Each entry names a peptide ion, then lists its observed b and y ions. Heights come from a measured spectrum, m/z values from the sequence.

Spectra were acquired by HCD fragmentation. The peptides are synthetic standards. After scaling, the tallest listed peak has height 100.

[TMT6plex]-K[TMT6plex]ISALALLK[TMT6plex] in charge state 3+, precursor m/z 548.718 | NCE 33
294.2177	10	b1²⁺
350.7597	15	b2²⁺
376.2757	44	y1
394.2757	23	b3²⁺
429.3047	4	y6²⁺
429.7943	42	b4²⁺
486.3363	74	b5²⁺
489.3598	53	y2
521.8549	100	b6²⁺
578.3969	63	b7²⁺
587.4281	2	b1
602.4438	41	y3
634.9390	24	b8²⁺
673.4810	33	y4
700.5121	2	b2
786.5651	12	y5
857.6022	6	y6
858.5813	5	b4
944.6342	6	y7
971.6653	2	b5
1042.7025	4	b6
1057.7183	2	y8
1155.7865	2	b7

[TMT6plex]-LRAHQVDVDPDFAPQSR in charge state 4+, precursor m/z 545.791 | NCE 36
175.1190	5	y1
244.1348	22	y4²⁺
262.1510	4	y2
279.6534	2	y5²⁺
350.5400	4	b7³⁺
354.2293	3	b4²⁺
390.2096	8	y3
418.2586	8	b5²⁺
421.9051	3	b9³⁺
459.2274	1	y8²⁺
467.7928	6	b6²⁺
487.2623	73	y4
525.3063	48	b7²⁺
558.2994	16	y5
574.8405	12	b8²⁺
632.3540	100	b9²⁺
680.8804	2	b10²⁺
705.3679	15	y6
707.4514	1	b4
738.3939	58	b11²⁺
811.9280	2	b12²⁺
820.3948	5	y7
917.4476	2	y8
1049.6053	2	b7
1263.7007	3	b9

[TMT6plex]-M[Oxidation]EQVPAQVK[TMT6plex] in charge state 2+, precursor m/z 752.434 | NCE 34
376.2757	56	y1
377.2056	13	b1
386.2499	3	y5²⁺
475.3441	21	y2
506.2482	10	b2
603.4027	12	y3
634.3068	22	b3
674.4398	6	y4
733.3752	27	b4
771.4926	100	y5
870.5610	9	y6
901.4651	1	b6
998.6196	4	y7
1029.5237	2	b7
1127.6622	4	y8

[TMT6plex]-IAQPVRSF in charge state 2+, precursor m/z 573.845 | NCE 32
166.0863	4	y1
253.1183	15	y2
343.2543	40	b1
409.2194	7	y3
414.2914	20	b2
447.7898	57	b6²⁺
491.3058	17	b7²⁺
542.3500	100	b3
605.3406	22	y5
733.3992	11	y6
738.4711	17	b5
804.4363	48	y7

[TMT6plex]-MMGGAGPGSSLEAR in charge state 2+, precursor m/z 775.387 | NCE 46
175.1190	100	y1
246.1561	84	y2
361.2107	79	b1
375.1987	6	y3
488.2827	6	y4
492.2512	26	b2
549.2726	25	b3
575.3148	6	y5
606.2941	62	b4
662.3468	4	y6
677.3312	43	b5
719.3682	3	y7
734.3527	83	b6
816.4210	7	y8
831.4055	2	b7
873.4424	7	y9
888.4269	9	b8
944.4796	3	y10
975.4589	5	b9
1001.5010	3	y11
1058.5225	6	y12
1062.4910	3	b10
1189.5630	5	y13

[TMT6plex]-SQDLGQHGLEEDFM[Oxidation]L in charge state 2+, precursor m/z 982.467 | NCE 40
279.1373	6	y2
317.2022	12	b1
445.2608	11	b2
498.2590	32	b7²⁺
526.7698	71	b8²⁺
560.2878	100	b3
583.3118	11	b9²⁺
647.8331	14	b10²⁺
673.3718	26	b4
712.3544	6	b11²⁺
730.3933	41	b5
769.8679	14	b12²⁺
858.4518	89	b6
995.5108	8	b7
1052.5322	5	b8
1165.6163	2	b9

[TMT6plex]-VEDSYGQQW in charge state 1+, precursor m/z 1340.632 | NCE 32
329.2386	24	b1
458.2812	25	b2
573.3082	100	b3
660.3402	46	b4
823.4035	39	b5
880.4250	39	b6
1008.4836	65	b7
1136.5421	41	b8

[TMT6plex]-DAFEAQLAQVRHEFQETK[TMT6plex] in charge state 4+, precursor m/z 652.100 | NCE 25
606.3660	1	y3
652.3514	100	y8²⁺
667.3444	1	b15³⁺
692.3453	2	b4
710.3586	1	b16³⁺
763.3824	1	b5
765.9149	2	y10²⁺
801.4335	3	y11²⁺
857.9755	1	y12²⁺
862.9495	1	b13²⁺
891.4410	1	b6

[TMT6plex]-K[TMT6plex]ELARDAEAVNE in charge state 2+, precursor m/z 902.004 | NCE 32
148.0604	4	y1
262.1034	20	y2
361.1718	4	y3
432.2089	2	y4
586.3636	100	b6²⁺
587.4281	18	b1
621.8821	12	b7²⁺
686.4034	79	b8²⁺
716.4707	15	b2
721.9220	70	b9²⁺
771.4562	78	b10²⁺
828.4777	87	b11²⁺
974.4537	6	y9
1056.6930	2	b5
1087.5378	13	y10
1171.7200	5	b6
1216.5804	9	y11
1371.7997	4	b8
1442.8368	4	b9
1541.9052	3	b10

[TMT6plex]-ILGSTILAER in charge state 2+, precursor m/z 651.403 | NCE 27
175.1190	100	y1
304.1616	5	y2
343.2543	100	b1
375.1987	6	y3
456.3383	45	b2
488.2827	5	y4
513.3598	10	b3
600.3918	6	b4
601.3668	6	y5
701.4395	21	b5
702.4145	10	y6
789.4465	6	y7
814.5236	28	b6
846.4680	39	y8
927.6076	22	b7
959.5520	66	y9
998.6448	15	b8
1127.6874	31	b9

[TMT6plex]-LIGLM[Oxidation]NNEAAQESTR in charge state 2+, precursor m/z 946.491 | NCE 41
175.1190	30	y1
276.1666	8	y2
343.2543	100	b1
363.1987	25	y3
456.3383	32	b2
492.2412	6	y4
513.3598	42	b3
620.2998	5	y5
626.4438	24	b4
691.3369	7	y6
762.3741	19	y7
773.4792	2	b5
891.4166	4	y8
1005.4596	4	y9
1119.5026	6	y10

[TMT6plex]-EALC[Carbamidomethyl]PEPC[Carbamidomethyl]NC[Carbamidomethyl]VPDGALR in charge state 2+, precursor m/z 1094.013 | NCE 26
175.1190	13	y1
288.2030	3	y2
359.2128	19	b1
416.2616	100	y4
430.2499	21	b2
531.2885	3	y5
543.3340	43	b3
628.3413	33	y6
629.7870	2	y11²⁺
703.3646	69	b4
727.4097	4	y7
822.8500	6	y14²⁺
887.4404	5	y8
929.4600	46	b6
1001.4833	3	y9
1258.5667	31	y11
1300.5863	2	b9
1387.6093	2	y12
1460.6169	2	b10
1484.6621	31	y13
1559.6854	9	b11
1644.6927	8	y14
1757.7767	3	y15
1771.7651	12	b13
1828.8138	2	y16

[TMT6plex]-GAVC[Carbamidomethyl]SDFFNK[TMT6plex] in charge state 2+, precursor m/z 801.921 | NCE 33
287.1917	17	b1
358.2288	55	b2
376.2757	53	y1
457.2972	50	b3
490.3187	34	y2
617.3278	14	b4
637.3871	23	y3
784.4555	75	y4
819.3868	100	b6
899.4824	15	y5
966.4553	23	b7
986.5145	26	y6
1146.5452	31	y7

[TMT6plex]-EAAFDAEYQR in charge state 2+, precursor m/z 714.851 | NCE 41
175.1190	97	y1
303.1775	15	y2
359.2128	76	b1
430.2499	53	b2
466.2408	52	y3
501.2870	66	b3
595.2834	6	y4
648.3555	21	b4
666.3206	98	y5
763.3824	100	b5
781.3475	7	y6
834.4195	31	b6
928.4159	5	y7
963.4621	29	b7
999.4531	7	y8
1070.4901	16	y9
1126.5254	2	b8